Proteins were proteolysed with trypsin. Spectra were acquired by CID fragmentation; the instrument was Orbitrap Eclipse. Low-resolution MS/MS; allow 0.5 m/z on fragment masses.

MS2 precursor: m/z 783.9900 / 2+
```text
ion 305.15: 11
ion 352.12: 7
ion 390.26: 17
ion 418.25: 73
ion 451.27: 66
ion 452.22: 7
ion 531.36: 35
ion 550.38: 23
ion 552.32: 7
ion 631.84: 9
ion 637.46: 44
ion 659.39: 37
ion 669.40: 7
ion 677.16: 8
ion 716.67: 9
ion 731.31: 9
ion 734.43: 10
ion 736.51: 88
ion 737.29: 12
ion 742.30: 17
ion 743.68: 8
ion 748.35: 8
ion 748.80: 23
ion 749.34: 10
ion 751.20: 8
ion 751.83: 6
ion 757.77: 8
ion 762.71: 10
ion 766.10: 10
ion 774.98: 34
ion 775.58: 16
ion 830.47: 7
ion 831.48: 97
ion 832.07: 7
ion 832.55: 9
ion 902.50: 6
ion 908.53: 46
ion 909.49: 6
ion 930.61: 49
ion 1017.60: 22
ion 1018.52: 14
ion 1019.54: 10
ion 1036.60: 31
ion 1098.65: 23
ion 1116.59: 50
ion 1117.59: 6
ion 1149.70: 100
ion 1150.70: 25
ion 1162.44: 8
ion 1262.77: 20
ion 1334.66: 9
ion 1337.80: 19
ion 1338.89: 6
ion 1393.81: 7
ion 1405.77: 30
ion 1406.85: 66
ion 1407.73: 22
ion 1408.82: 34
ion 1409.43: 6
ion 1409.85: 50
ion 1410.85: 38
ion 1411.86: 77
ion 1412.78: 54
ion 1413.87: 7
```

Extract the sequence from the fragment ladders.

The precursor at m/z 783.9900, charge 2+, has a neutral mass of 1565.965 Da.

y ladder from the C-terminus, baseline water + proton = 19.018:
y1 451.27: +432.25 = K(+304.21)
y2 550.38: +99.11 = V
y3 637.46: +87.08 = S
y4 736.51: +99.05 = V
y6 908.53: +172.02 = possibly A + T, or D + G
y7 1036.60: +128.07 = Q
y8 1149.70: +113.10 = L/I
From the last y ion to the whole peptide (MH+): 417.27 = L/I with the terminal +304.21

Series: b; read from: N-terminus; start: a proton (1.007):
b1 418.25: +417.24 = L/I with the terminal +304.21
b2 531.36: +113.11 = L/I
b3 659.39: +128.03 = Q
b5 831.48: +172.09 = possibly A + T, or D + G
b6 930.61: +99.13 = V
b7 1017.60: +86.99 = S
b8 1116.59: +98.99 = V
Going from the last b ion to the whole peptide (MH+ minus water): 432.37 = K(+304.21)

These steps get as far as [+304.2071]-LLQ<gap 172.09>VSVK[+304.2071], leaving the gaps open. I and L are not distinguished.

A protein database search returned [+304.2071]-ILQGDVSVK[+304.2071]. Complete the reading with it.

172.09: GD, 172.048 by calculation
Peptide mass: 1565.964 Da (calculated).

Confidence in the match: near certain, 99%
Fragment assignments:
* 390.26 = a1+
* 418.25 = b1+
* 451.27 = y1+
* 452.22 = y1+ M+1
* 531.36 = b2+
* 550.38 = y2+
* 637.46 = y3+
* 659.39 = b3+
* 736.51 = y4+
* 774.98 = prec-H2O++
* 831.48 = b5+
* 902.50 = a6+
* 908.53 = y6+
* 909.49 = y6+ M+1
* 930.61 = b6+
* 1017.60 = b7+
* 1018.52 = b7+ M+1
* 1036.60 = y7+
* 1098.65 = b8-H2O+
* 1116.59 = b8+
* 1117.59 = b8+ M+1
* 1149.70 = y8+
* 1150.70 = y8+ M+1